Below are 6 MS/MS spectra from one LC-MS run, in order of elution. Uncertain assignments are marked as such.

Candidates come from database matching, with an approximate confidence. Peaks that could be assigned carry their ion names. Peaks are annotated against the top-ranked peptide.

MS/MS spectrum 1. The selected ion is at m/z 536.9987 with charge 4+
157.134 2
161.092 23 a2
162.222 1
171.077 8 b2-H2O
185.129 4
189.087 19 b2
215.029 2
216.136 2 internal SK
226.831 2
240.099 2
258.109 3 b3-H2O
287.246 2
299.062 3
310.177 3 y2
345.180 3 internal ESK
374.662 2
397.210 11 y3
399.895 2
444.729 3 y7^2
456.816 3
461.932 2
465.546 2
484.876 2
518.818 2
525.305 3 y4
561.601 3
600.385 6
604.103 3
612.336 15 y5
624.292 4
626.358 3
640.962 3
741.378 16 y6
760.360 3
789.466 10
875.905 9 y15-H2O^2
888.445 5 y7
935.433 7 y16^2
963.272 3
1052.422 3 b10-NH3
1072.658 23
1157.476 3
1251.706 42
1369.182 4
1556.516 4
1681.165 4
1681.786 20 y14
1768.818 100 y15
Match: TSSTSYNRGDSTFESKSYK, probability 0.99
Formula: C90H137N25O36; Neutral mass: 2143.966 Da; Order not shown by the fragments: T1-S2, Y6-T12, Y18-K19

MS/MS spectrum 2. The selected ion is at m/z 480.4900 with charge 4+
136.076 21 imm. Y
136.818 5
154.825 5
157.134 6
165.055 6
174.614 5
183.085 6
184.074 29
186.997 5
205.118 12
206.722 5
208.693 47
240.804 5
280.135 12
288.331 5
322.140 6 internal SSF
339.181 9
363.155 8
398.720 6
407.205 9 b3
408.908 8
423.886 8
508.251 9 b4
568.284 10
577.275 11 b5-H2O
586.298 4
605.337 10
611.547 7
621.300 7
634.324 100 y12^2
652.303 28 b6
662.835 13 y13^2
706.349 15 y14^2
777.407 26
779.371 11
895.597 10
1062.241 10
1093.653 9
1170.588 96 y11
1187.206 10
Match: RSYTSGPGSRISSSSFSR, probability 0.90
Formula: C79H127N27O29; Neutral mass: 1917.931 Da; Order not shown by the fragments: R1-Y3, G8-R18

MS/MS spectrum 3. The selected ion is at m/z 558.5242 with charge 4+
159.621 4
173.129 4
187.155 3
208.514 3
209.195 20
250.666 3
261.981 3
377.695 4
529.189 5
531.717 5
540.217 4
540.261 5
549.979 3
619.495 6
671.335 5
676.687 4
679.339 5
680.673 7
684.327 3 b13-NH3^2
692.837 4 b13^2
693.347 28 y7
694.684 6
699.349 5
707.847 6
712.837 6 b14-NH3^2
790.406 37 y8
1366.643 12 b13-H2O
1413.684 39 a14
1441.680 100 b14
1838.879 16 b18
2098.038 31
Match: SGPRAFSSRSYTSGPGSRISSS, probability 0.60
Neutral mass: 2230.068 Da

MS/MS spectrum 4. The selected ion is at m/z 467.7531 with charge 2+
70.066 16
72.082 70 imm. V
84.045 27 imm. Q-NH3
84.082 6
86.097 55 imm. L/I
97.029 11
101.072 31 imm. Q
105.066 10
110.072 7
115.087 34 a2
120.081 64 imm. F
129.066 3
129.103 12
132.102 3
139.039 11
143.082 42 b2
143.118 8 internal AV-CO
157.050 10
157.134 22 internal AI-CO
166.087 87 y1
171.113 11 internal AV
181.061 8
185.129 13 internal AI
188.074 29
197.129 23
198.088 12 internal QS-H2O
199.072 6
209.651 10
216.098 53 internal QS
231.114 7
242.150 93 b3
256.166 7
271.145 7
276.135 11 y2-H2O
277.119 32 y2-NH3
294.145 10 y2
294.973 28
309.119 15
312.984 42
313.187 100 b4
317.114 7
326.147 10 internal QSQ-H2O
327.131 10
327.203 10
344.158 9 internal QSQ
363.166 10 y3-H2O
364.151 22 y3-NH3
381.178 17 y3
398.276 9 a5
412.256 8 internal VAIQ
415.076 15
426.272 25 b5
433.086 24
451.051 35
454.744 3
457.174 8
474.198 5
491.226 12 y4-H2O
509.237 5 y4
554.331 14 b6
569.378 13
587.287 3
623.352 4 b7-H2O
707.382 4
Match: AAVAIQSQF, probability 0.99
Formula: C42H67N11O13; Neutral mass: 933.492 Da; Order not shown by the fragments: none

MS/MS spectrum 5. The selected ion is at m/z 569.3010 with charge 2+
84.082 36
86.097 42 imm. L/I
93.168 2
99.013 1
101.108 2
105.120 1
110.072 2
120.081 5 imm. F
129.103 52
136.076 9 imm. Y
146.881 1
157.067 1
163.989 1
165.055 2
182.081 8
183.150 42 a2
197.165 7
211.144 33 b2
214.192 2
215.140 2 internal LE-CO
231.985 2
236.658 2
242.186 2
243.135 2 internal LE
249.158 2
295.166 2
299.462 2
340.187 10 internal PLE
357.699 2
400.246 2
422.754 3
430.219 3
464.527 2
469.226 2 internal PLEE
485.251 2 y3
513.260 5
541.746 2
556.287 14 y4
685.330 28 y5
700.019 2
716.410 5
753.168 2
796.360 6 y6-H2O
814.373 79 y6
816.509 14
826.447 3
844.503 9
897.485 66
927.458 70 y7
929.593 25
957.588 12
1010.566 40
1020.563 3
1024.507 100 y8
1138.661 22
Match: LPLEEAYRF, probability 0.99
Formula: C54H80N12O15; Neutral mass: 1136.587 Da; Order not shown by the fragments: Y7-F9
Likely also present: KIADRFLLY (2+, m/z 569.84): y1 182.081, b2 242.186, y2 295.166, y6 826.447, b7 844.503, y7 897.485, b8 957.588, y8 1010.566

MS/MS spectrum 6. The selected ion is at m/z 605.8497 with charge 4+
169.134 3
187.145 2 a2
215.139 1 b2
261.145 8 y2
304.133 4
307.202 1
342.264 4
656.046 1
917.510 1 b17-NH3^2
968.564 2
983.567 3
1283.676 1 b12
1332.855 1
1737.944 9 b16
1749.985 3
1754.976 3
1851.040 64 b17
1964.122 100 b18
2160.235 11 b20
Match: TLSEKAKPALEDLRQGLLPVLE, probability 0.90
Formula: C108H186N28O34; Neutral mass: 2419.370 Da; Order not shown by the fragments: T1-L2, S3-D12, L13-G16, P19-V20, L21-E22

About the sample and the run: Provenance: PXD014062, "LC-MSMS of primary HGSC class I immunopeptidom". This sample is of Homo sapiens origin. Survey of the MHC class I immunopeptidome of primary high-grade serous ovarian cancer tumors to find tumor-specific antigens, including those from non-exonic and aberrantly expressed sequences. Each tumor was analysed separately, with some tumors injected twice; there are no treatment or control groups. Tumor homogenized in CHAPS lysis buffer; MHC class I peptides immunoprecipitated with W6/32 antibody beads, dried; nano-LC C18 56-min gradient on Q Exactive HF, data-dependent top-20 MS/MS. Recorded for this sample: material: ovarian tumor tissue; clinical group: high-grade serous ovarian carcinoma; extract: MHC class I immunoprecipitated peptides (W6/32). The samples were not digested with a protease. Mass spectrometer used: Q Exactive HF.